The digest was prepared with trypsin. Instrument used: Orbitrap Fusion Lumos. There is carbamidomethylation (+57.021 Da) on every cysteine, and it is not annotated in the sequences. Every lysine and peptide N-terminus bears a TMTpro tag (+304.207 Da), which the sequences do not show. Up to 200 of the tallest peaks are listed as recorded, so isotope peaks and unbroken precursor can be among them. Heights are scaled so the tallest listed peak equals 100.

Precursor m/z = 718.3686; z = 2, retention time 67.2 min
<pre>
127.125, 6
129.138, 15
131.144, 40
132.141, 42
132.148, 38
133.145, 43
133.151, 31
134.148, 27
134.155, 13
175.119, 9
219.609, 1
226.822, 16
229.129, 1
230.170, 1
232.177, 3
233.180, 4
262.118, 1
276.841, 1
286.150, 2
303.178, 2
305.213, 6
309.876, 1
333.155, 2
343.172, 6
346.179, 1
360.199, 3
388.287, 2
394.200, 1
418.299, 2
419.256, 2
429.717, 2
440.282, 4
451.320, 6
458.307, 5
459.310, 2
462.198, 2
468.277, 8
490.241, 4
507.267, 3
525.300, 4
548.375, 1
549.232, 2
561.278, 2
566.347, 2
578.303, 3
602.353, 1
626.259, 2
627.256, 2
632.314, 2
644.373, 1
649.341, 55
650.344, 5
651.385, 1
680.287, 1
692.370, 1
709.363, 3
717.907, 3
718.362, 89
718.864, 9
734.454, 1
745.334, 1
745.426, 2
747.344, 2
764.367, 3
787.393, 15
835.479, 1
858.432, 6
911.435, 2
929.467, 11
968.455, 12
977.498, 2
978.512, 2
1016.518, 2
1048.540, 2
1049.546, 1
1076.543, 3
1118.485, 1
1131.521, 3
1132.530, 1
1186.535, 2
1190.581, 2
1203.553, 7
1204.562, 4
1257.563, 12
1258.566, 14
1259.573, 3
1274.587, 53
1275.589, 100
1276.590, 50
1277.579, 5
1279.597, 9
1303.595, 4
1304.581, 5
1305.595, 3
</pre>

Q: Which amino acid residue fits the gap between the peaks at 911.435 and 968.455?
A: Difference 57.020, in line with glycine (G) (residue mass 57.021).

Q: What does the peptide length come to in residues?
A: Length: 11 residues.

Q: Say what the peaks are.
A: 175.12: y1 +R, 303.18: y3 +GA, 360.20: y4 +G, 507.27: y5 +F, 578.30: y6 +A, 649.34: y7 +A, 764.37: y8 +D, 911.44: y9 +F, 968.46: y10 +G, 468.28: b1 +Y, 525.30: b2 +G, 787.39: b4 +FD, 858.43: b5 +A, 929.47: b6 +A, 1076.54: b7 +F, 1190.58: b9 +GG, 229.13: y2-NH3, 286.15: y3-NH3, 343.17: y4-NH3, 490.24: y5-NH3, 561.28: y6-NH3, 632.31: y7-NH3, 747.34: y8-NH3, 440.28: a1, 644.37: a3, 1048.54: a7, 709.36: parent-H2O++, 262.12: internal-FGG, 333.16: internal-AFGG, 305.21: tag ion, 127.13: tag reporter, 129.14: tag reporter, 131.14: tag reporter, 132.14: tag reporter, 132.15: tag reporter, 133.15: tag reporter, 133.15: tag reporter, 134.15: tag reporter, 134.16: tag reporter, 650.34: y7 isotope, 1049.55: a7 isotope

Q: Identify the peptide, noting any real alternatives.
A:
* YGFDAAFGGAR | 0.99

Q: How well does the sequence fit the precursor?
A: Taking 718.3681 as the calculated m/z, the error equals +0.7 ppm.

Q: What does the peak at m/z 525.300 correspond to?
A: The peak at m/z 525.300 belongs to b2, i.e. the first 2 residues (YG), charge 1+.

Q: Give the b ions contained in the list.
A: b1, b2, b4, b5, b6, b7 and b9.